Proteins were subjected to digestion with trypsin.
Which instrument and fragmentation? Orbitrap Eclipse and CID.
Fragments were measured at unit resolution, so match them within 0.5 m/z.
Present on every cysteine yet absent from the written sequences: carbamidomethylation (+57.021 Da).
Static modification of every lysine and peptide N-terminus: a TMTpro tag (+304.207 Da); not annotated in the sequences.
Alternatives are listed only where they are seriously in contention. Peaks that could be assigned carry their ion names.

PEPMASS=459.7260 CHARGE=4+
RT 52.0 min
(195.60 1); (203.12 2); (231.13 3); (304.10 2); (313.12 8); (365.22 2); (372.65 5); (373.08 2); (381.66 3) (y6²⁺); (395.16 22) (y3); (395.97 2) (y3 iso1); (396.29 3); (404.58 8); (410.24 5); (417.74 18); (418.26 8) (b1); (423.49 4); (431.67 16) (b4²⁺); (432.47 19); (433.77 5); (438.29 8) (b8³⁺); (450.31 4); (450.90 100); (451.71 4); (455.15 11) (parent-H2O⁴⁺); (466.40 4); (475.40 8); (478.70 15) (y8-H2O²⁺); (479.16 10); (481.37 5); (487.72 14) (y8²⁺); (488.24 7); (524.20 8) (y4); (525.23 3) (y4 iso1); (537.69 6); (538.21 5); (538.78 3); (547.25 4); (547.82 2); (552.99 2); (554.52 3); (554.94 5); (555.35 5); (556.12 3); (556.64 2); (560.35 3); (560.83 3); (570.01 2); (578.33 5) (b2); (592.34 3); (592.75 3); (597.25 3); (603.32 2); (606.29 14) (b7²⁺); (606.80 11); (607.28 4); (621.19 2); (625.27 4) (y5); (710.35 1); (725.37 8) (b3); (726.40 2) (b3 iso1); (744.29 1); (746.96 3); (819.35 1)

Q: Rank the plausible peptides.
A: ICFHPDHTEGYR, probability 99%

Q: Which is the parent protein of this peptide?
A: 5-deoxy-glucuronate isomerase (iolB, A0ABY3WRG7), residues 259 to 270; number of other genes with the same peptide: 1.

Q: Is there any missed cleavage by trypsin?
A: None were missed.